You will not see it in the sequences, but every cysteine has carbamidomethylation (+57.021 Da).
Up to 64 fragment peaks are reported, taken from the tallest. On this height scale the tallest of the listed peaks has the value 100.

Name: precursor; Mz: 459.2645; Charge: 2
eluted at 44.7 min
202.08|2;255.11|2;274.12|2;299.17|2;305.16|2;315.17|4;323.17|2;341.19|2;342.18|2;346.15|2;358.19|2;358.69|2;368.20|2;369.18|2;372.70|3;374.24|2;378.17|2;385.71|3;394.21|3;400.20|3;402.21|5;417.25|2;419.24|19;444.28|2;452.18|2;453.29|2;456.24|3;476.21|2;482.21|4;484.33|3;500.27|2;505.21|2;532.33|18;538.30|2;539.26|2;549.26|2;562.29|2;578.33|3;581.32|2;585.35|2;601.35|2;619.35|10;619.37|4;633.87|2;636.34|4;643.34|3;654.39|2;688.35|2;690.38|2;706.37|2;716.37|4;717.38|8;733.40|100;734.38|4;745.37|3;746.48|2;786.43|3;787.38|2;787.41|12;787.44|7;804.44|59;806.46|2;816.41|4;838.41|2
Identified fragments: internal-NS = 202.08 | b3 = 299.17 | internal-NSL = 315.17 | y6-NH3^2 = 358.69 | b4-H2O = 368.20 | b4-NH3 = 369.18 | y7-NH3^2 = 394.21 | y3-NH3 = 402.21 | y3 = 419.24 | y4 = 532.33 | y5-H2O = 601.35 | y5 = 619.35 | y6-NH3 = 716.37 | y6 = 733.40 | y7-H2O = 786.43 | y7-NH3 = 787.41 | y7 = 804.44
Potential peptides:
1. LANSLMLR (confidence 0.99)
Formula: C39H72N12O11S | Theoretical neutral mass: 916.5164 Da | Mass error: -2.2 ppm | Explained intensity: 67% | Bond coverage: 5 of 7 | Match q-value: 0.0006

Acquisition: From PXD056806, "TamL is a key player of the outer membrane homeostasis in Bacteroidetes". The sample is from Flavobacterium johnsoniae. Sample details: medium: CYE medium. Proteolysis was carried out with trypsin. Spectrometer: timsTOF Pro.